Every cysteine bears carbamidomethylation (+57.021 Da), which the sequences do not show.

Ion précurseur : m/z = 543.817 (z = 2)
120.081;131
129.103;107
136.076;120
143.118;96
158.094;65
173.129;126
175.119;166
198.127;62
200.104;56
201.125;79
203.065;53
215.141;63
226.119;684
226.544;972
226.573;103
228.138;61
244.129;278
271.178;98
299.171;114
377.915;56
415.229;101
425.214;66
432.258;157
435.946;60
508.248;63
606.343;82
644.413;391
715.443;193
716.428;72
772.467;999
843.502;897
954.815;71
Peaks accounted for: y(1)-NH3+ = 158.094, int. IS-CO = 173.129, y(1)+ = 175.119, int. AGA = 200.104, int. IS = 201.125, b(3)-H2O+ = 226.119, b(3)+ = 244.129, y(2)-NH3+ = 271.178, int. VAGA = 299.171, y(4)-NH3+ = 415.229, b(6)-H2O+ = 425.214, y(4)+ = 432.258, y(6)+ = 644.413, y(7)+ = 715.443, y(8)+ = 772.467, y(9)+ = 843.502
Candidate: GSVAGAVISGLR
Certainty: firm, 99%
Modified residues: none
Calculated mass: 1085.6193 Da
Neutral mass: 1085.619 Da

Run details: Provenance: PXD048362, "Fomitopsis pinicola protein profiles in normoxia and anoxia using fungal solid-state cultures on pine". The sample material stems from Fomitopsis pinicola. Digestion enzyme: trypsin. The data come from Orbitrap Exploris 480.